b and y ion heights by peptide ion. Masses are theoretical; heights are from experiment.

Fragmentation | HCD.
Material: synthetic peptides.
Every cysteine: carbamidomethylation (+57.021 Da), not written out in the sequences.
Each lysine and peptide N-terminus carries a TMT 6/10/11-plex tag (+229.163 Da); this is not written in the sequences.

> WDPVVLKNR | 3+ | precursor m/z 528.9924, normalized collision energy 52
175.119 : 37 <y1>
289.162 : 7 <y2>
416.250 : 20 <b1>
429.790 : 1 <y5++>
479.324 : 1 <y6++>
527.850 : 6 <y7++>
531.276 : 100 <b2>
585.364 : 3 <y8++>
628.329 : 13 <b3>
646.420 : 3 <y3>
727.398 : 10 <b4>
759.504 : 4 <y4>
826.466 : 2 <b5>
858.572 : 6 <y5>
957.641 : 3 <y6>
1054.693 : 4 <y7>

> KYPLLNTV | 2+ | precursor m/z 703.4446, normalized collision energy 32
219.134 : 10 <y2>
333.177 : 4 <y3>
480.818 : 63 <b4++>
537.360 : 65 <b5++>
587.428 : 18 <b1>
594.381 : 100 <b6++>
644.905 : 56 <b7++>
656.398 : 7 <y6>
750.491 : 17 <b2>
819.461 : 4 <y7>
960.628 : 11 <b4>
1073.712 : 10 <b5>
1187.755 : 5 <b6>

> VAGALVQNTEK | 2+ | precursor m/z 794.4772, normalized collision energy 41
329.239 : 69 <b1>
376.276 : 59 <y1>
400.276 : 35 <b2>
457.297 : 50 <b3>
505.318 : 21 <y2>
528.334 : 100 <b4>
606.366 : 18 <y3>
641.418 : 74 <b5>
720.409 : 18 <y4>
740.487 : 29 <b6>
848.468 : 19 <y5>
868.545 : 12 <b7>
947.536 : 14 <y6>
982.588 : 8 <b8>
1060.620 : 6 <y7>
1131.657 : 2 <y8>
1188.679 : 4 <y9>
1212.679 : 3 <b10>
1259.716 : 7 <y10>

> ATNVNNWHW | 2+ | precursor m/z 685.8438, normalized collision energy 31
205.097 : 3 <y1>
301.207 : 5 <b1>
342.156 : 48 <y2>
402.255 : 4 <b2>
516.298 : 20 <b3>
528.235 : 3 <y3>
583.799 : 11 <b8++>
615.366 : 25 <b4>
642.278 : 1 <y4>
729.409 : 31 <b5>
756.321 : 2 <y5>
843.452 : 100 <b6>
1029.531 : 50 <b7>
1070.480 : 1 <y8>

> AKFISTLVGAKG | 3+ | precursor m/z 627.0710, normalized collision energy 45
301.207 : 23 <b1>
329.736 : 39 <b2++>
387.258 : 1 <y6++>
403.270 : 73 <b3++>
433.297 : 37 <y2>
459.812 : 49 <b4++>
503.328 : 74 <b5++>
504.334 : 36 <y3>
553.852 : 54 <b6++>
561.356 : 100 <y4>
610.394 : 17 <b7++>
658.465 : 15 <b2>
659.929 : 4 <b8++>
660.424 : 42 <y5>
688.439 : 6 <b9++>
773.508 : 10 <y6>
790.003 : 1 <y11++>
805.534 : 13 <b3>
874.556 : 6 <y7>
918.618 : 6 <b4>
961.588 : 11 <y8>
1005.650 : 8 <b5>
1074.672 : 2 <y9>
1106.697 : 6 <b6>
1219.781 : 5 <b7>
1221.740 : 2 <y10>
1318.850 : 1 <b8>
1375.871 : 2 <b9>

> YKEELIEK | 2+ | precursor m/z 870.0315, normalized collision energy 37
376.276 : 100 <y1>
393.234 : 20 <b1>
504.792 : 13 <b4++>
505.318 : 40 <y2>
561.334 : 10 <b5++>
617.876 : 7 <b6++>
618.402 : 27 <y3>
673.918 : 17 <y7++>
682.397 : 7 <b7++>
731.486 : 27 <y4>
750.491 : 27 <b2>
860.529 : 20 <y5>
879.534 : 30 <b3>
989.572 : 20 <y6>
1008.577 : 53 <b4>
1121.661 : 47 <b5>
1234.745 : 37 <b6>
1346.830 : 13 <y7>
1363.787 : 33 <b7>

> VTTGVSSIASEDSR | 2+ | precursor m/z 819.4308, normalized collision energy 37
175.119 : 24 <y1>
262.151 : 100 <y2>
329.239 : 30 <b1>
377.178 : 12 <y3>
430.286 : 12 <b2>
531.334 : 7 <b3>
588.355 : 18 <b4>
664.290 : 4 <y6>
687.424 : 13 <b5>
774.456 : 10 <b6>
777.374 : 3 <y7>
861.488 : 16 <b7>
864.406 : 4 <y8>
951.438 : 11 <y9>
974.572 : 7 <b8>
1045.609 : 5 <b9>
1107.528 : 13 <y11>
1208.575 : 8 <y12>
1261.684 : 4 <b11>
1309.623 : 24 <y13>
1376.711 : 12 <b12>
1463.743 : 5 <b13>

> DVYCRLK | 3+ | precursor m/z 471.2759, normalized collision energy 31
245.184 : 4 <y2++>
323.234 : 8 <y3++>
345.197 : 52 <b1>
376.276 : 100 <y1>
403.249 : 5 <y4++>
444.266 : 58 <b2>
462.234 : 55 <b5++>
484.781 : 8 <y5++>
489.360 : 79 <y2>
518.776 : 8 <b6++>
534.315 : 84 <y6++>
607.329 : 64 <b3>
767.360 : 14 <b4>

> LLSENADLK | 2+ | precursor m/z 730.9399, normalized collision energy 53
343.254 : 100 <b1>
376.276 : 25 <y1>
456.338 : 26 <b2>
489.360 : 15 <y2>
543.370 : 11 <b3>
604.387 : 2 <y3>
672.413 : 6 <b4>
675.424 : 1 <y4>
786.456 : 4 <b5>
972.520 : 1 <b7>